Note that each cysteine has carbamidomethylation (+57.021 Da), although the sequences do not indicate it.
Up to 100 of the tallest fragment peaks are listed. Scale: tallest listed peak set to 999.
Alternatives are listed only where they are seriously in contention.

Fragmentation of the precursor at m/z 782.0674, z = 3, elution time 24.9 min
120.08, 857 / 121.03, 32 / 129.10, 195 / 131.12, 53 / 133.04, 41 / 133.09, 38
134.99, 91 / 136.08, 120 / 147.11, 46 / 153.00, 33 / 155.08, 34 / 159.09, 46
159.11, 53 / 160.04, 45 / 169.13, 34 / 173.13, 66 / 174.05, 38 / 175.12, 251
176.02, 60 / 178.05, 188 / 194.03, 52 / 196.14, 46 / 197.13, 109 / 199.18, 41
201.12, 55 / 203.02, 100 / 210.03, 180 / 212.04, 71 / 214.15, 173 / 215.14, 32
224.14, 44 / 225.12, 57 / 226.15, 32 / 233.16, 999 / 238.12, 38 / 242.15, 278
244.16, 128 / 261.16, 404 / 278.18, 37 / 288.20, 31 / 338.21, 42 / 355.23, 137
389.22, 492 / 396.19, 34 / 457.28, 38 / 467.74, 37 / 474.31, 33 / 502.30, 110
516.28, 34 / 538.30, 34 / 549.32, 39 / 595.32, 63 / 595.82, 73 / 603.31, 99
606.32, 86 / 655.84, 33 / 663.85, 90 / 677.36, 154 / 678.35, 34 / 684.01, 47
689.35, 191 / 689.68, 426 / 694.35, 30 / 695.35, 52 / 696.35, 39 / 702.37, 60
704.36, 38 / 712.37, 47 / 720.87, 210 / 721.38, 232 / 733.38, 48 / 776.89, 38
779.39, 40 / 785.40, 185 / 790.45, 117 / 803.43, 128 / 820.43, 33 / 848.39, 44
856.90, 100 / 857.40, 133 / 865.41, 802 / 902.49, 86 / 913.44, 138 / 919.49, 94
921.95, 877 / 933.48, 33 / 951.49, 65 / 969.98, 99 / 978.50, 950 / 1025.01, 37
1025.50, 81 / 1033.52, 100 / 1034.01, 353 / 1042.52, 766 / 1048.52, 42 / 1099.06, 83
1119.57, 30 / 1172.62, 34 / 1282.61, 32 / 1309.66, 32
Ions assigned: y1 (175.12) | y2 (288.20) | y4 (549.32) | y6 (790.45) | y8++ (538.30) | y9++ (595.32) | y10++ (663.85) | y11++ (720.87) | y12++ (785.40) | y13++ (865.41) | y14++ (921.95) | y15++ (978.50) | y16++ (1042.52) | y16+++ (695.35) | y17++ (1099.06) | b2 (261.16) | b3 (389.22) | b4 (502.30) | y9-NH3 (1172.62) | y10-NH3 (1309.66) | y11-NH3++ (712.37) | y13-NH3++ (856.90) | y14-NH3++ (913.44) | y15-NH3++ (969.98) | y16-H2O++ (1033.52) | y16-NH3++ (1034.01) | b11-H2O++ (704.36) | a2 (233.16) | a4 (474.31) | int(LQ-CO) (214.15) | int(LQ) (242.15) | int(LQL) (355.23) | Imm-F (120.08) | Imm-C(cam) (133.04) | y9++ 13C (595.82) | y11++ 13C (721.38) | y13-NH3++ 13C (857.40)
Possible sequences:
1. FLQLLCENHNRELQNFLR, probability 99%
Modifications: only the fixed ones
Mass error: -4.4 ppm
Share of listed intensity explained: 68%
Source protein: Inositol 1,4,5-trisphosphate-gated calcium channel ITPR2 (Itpr2, Q9Z329)
Order not fixed by the main ion series: R11-E12, L13-Q14, N15-F16

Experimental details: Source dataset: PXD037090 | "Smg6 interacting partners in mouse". Species sampled: Mus musculus. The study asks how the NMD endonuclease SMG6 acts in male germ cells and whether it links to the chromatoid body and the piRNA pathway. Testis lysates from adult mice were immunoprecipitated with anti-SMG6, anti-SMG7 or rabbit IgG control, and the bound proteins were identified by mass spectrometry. Sample conditions: material: testis lysate; treatment: immunoprecipitation with anti-SMG7. The digest was prepared with trypsin. Peptides were fragmented with HCD and the spectra were recorded on LTQ Orbitrap Elite.